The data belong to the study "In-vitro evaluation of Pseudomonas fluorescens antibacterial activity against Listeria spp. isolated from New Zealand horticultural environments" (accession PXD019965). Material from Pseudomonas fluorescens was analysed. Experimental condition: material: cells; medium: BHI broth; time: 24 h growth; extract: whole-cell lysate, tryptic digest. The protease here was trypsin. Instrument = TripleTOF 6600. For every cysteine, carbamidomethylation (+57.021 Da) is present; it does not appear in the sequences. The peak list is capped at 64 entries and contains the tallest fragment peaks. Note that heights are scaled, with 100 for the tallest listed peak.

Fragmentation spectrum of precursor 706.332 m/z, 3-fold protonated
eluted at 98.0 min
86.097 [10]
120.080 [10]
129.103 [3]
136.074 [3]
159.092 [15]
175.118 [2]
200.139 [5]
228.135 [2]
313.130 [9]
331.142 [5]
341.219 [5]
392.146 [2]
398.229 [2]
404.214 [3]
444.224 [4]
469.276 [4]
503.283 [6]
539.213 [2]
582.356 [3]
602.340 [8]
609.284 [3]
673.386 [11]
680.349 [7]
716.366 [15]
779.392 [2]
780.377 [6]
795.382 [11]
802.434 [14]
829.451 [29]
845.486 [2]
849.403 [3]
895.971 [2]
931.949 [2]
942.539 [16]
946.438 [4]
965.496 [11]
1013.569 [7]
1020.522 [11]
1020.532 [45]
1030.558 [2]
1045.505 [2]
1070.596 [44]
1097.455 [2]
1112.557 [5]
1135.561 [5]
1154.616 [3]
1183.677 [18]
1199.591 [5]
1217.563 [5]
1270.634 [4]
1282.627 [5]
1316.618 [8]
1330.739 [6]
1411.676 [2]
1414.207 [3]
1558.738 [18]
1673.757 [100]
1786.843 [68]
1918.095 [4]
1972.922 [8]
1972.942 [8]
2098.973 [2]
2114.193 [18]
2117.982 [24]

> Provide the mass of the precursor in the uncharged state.
Neutral mass = 3 × (m/z − 1.00728) = 2115.974 Da.

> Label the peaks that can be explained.
y1+ = 175.118, y5+ = 680.349, y6+ = 795.382, y8+ = 1020.532, y9+ = 1135.561, y10+ = 1282.627, y11+ = 1411.676, y12+ = 1558.738, y13+ = 1673.757, y14+ = 1786.843, y15+ = 1972.922, b3+ = 331.142, b4+ = 444.224, b9+ = 1097.455, b3-H2O+ = 313.130, internal DFE = 392.146, internal DFEF = 539.213, Imm-L/I = 86.097, Imm-F = 120.080, Imm-W = 159.092

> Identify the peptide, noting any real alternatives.
GSWLDFEFDPKDCVFVR [confident]

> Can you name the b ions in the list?
b3, b4 and b9.

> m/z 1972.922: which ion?
Ion y15+ is the peak at m/z 1972.922: the last 15 residues (WLDFEFDPKDCVFVR), charge 1+.